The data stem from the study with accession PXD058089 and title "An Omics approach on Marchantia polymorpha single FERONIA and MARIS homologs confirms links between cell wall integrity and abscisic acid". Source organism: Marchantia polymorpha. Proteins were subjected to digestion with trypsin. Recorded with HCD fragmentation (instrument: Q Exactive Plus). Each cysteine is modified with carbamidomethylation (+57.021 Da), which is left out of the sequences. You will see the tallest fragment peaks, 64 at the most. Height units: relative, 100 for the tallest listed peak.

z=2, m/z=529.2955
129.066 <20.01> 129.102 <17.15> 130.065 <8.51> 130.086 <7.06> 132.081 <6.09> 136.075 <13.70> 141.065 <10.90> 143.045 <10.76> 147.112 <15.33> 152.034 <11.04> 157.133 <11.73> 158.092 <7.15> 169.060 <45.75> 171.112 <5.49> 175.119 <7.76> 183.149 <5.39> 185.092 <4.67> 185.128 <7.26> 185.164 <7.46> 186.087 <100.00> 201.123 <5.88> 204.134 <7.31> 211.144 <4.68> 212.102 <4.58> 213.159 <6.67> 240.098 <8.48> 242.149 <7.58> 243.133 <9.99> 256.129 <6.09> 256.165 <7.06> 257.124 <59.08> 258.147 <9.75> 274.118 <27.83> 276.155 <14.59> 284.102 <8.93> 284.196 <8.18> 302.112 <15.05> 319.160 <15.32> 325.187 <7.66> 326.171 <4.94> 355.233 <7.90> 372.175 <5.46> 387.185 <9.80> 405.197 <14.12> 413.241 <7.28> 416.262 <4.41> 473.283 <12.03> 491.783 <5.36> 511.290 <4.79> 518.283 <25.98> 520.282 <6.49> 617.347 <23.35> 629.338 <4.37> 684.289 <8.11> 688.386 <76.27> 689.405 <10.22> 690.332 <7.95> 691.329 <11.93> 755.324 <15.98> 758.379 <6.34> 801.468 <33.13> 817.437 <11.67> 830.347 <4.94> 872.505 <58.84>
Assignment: GQAIAVLEEK 0.90
Chemical formula: C46H80N12O16 | Precursor mass error: -4.8 ppm | Intensity explained: 66% | Backbone bonds with an ion: 8 of 9 | Order not shown by the fragments: G1-Q2
Fragment matches: 147.112 -> y1 +K; 276.155 -> y2 +E; 405.197 -> y3 +E; 518.283 -> y4 +L; 617.347 -> y5 +V; 688.386 -> y6 +A; 801.468 -> y7 +I; 872.505 -> y8 +A; 186.087 -> b2 +GQ; 257.124 -> b3 +A; 129.102 -> y1-H2O; 130.086 -> y1-NH3; 258.147 -> y2-H2O; 387.185 -> y3-H2O; 491.783 -> y9-H2O^2+; 169.060 -> b2-NH3; 240.098 -> b3-NH3; 158.092 -> a2; 157.133 -> int(AI-CO); 171.112 -> int(AV); 185.128 -> int(AI); 185.164 -> int(VL-CO); 213.159 -> int(VL); 243.133 -> int(LE); 256.165 -> int(AIA); 284.196 -> int(IAV); 355.233 -> int(AIAV); 372.175 -> int(LEE); 413.241 -> int(AVLE)